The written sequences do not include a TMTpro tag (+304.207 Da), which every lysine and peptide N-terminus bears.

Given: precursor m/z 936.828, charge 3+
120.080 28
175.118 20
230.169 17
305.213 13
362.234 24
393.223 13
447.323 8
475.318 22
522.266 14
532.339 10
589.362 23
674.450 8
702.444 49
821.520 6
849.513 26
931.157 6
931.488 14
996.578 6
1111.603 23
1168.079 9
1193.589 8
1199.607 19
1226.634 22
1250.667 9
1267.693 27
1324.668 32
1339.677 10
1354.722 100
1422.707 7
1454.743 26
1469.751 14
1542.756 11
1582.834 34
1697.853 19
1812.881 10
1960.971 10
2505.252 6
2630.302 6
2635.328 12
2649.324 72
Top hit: GIGGIFFDDLDSPSKEEAFR (prob. 99%)
Modified residues: only the fixed ones; Calculated mass: 2807.4627 Da; Matched intensity: 72%; Protein: Oxygen-dependent coproporphyrinogen-III oxidase, mitochondrial (Cpox, P36552); Position in protein: 322-341; Observed mass: 2807.462 Da
Fragment matches:
120.080 28 immonium F
175.118 20 y1
230.169 17 none
305.213 13 tag ion
362.234 24 b1
393.223 13 y3
447.323 8 a2
475.318 22 b2
522.266 14 y4
532.339 10 b3
589.362 23 b4
674.450 8 a5
702.444 49 b5
821.520 6 a6
849.513 26 b6
931.157 6 p-17(3+)
931.488 14 p-17(3+) iso1
996.578 6 b7
1111.603 23 b8
1168.079 9 none
1193.589 8 none
1199.607 19 none
1226.634 22 b9
1250.667 9 y8-17
1267.693 27 y8
1324.668 32 none
1339.677 10 none
1354.722 100 y9
1422.707 7 none
1454.743 26 b11
1469.751 14 y10
1542.756 11 none
1582.834 34 y11
1697.853 19 y12
1812.881 10 y13
1960.971 10 none
2505.252 6 none
2630.302 6 none
2635.328 12 none
2649.324 72 none

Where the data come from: The sample under study is from Mus musculus. Recorded for this sample: strain: C57BL/6J; genotype: wild type; mixed in run: ages 6, 15, 24 and 30 months. The proteins were cleaved with trypsin. Tandem mass spectra were obtained on Orbitrap Fusion Lumos.